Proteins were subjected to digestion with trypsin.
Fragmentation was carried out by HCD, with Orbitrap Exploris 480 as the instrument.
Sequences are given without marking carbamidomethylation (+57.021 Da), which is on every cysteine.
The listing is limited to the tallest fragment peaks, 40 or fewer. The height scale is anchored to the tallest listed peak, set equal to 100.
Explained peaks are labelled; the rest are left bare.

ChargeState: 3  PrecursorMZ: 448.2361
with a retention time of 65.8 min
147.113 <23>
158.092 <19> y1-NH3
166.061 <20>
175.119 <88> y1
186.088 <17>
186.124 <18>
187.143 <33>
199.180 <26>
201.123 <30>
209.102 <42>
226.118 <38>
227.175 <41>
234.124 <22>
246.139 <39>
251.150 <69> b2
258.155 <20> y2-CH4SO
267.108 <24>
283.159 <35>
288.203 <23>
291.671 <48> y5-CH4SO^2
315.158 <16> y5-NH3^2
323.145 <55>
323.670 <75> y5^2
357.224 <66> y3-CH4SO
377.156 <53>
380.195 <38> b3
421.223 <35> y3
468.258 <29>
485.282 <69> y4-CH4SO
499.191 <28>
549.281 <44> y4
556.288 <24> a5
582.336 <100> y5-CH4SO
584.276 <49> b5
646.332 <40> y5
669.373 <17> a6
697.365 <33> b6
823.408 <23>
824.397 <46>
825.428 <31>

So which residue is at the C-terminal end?
Arginine (R)

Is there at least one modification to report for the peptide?
Yes, this peptide has oxidation on M10.

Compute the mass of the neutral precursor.
1341.686 Da; that is (m/z − 1.00728) times 3.

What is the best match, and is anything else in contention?
LHEFGLPQVM[Oxidation]R (prob. 0.99)

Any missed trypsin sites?
None were missed.

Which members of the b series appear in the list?
b2, b3, b5 and b6.

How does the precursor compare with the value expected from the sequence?
The theoretical value, m/z 448.2361, yields a relative error of +0.1 ppm.